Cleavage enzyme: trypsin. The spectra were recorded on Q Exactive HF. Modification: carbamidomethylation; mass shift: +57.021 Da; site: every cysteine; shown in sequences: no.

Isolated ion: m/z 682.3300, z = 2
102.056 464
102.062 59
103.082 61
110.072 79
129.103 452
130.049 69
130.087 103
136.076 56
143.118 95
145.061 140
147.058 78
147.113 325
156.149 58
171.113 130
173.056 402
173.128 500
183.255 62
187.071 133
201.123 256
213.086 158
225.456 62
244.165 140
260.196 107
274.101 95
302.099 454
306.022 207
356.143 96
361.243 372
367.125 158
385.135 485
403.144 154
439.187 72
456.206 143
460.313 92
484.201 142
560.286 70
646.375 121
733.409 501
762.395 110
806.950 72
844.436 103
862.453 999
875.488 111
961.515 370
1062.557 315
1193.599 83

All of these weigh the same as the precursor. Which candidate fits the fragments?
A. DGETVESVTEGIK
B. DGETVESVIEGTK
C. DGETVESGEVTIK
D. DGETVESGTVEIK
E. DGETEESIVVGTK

Best fit: C
The number of matched b and y ions is 10 for A, 9 for B, 12 for C, 10 for D and 6 for E.

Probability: 99%
Fragment ions: 147.11 = y1, 260.20 = y2, 361.24 = y3, 460.31 = y4, 646.38 = y6, 733.41 = y7, 862.45 = y8, 961.52 = y9, 1062.56 = y10, 173.06 = b2, 302.10 = b3, 403.14 = b4, 129.10 = y1-H2O, 130.09 = y1-NH3, 844.44 = y8-H2O, 385.14 = b4-H2O, 484.20 = b5-H2O, 145.06 = a2, 274.10 = a3, 173.13 = internal TV-CO, 187.07 = internal GE, 201.12 = internal TV, 102.06 = E immonium